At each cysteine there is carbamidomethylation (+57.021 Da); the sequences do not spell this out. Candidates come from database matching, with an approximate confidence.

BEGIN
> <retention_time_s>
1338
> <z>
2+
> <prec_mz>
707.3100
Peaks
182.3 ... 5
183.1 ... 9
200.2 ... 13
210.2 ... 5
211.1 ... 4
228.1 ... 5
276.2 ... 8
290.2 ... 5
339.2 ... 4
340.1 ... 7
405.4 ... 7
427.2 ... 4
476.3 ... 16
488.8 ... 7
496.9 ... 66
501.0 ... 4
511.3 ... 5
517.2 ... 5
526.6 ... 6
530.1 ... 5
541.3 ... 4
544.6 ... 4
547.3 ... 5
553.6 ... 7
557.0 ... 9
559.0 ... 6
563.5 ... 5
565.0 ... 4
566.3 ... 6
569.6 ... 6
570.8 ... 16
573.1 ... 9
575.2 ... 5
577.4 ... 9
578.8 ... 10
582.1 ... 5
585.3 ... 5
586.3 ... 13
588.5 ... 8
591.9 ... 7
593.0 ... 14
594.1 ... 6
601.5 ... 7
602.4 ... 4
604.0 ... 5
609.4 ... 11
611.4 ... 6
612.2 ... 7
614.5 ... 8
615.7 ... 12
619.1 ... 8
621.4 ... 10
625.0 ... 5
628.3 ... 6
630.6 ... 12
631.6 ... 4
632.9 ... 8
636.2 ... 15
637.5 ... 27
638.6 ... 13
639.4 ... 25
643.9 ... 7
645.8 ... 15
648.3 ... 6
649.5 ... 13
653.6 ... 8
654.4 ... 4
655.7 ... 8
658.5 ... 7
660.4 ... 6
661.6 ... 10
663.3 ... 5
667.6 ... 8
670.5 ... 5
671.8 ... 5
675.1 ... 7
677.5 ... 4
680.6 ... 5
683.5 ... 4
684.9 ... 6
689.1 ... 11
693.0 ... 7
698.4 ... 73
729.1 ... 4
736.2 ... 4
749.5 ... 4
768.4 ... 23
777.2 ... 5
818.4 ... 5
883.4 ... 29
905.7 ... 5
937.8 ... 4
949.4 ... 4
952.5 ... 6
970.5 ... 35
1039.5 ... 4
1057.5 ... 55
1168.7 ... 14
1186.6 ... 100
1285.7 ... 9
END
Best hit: QVESSDEYAETR (very high, 99%)
Chemical formula: C57H88N16O26
Calculated monoisotopic mass: 1412.6056 Da
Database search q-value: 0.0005
Assignments: 276.2 (y(2)) | 405.4 (y(3)) | 476.3 (y(4)) | 639.4 (y(5)) | 768.4 (y(6)) | 883.4 (y(7)) | 970.5 (y(8)) | 1057.5 (y(9)) | 1186.6 (y(10)) | 1285.7 (y(11)) | 228.1 (b(2)) | 621.4 (y(5)-H2O) | 952.5 (y(8)-H2O) | 1039.5 (y(9)-H2O) | 210.2 (b(2)-H2O) | 339.2 (b(3)-H2O) | 340.1 (b(3)-NH3) | 427.2 (b(4)-NH3) | 628.3 (b(6)-H2O) | 200.2 (a(2)) | 698.4 (parent-H2O(2+))

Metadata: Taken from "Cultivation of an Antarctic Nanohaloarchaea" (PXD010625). Conditions of this sample: run type: fraction series; organism: Candidatus Nanohaloarchaeum antarcticus with Halorubrum lacusprofundi (enrichment co-culture); material: cells (whole cell protein extract); extract: SDS-PAGE gel slice, in-gel trypsin digest; fraction: gel slice 175-315 kDa. The peptides come from proteins digested with trypsin. MS used: Orbitrap Fusion Lumos. The fragment scans are low resolution (about ±0.5 m/z).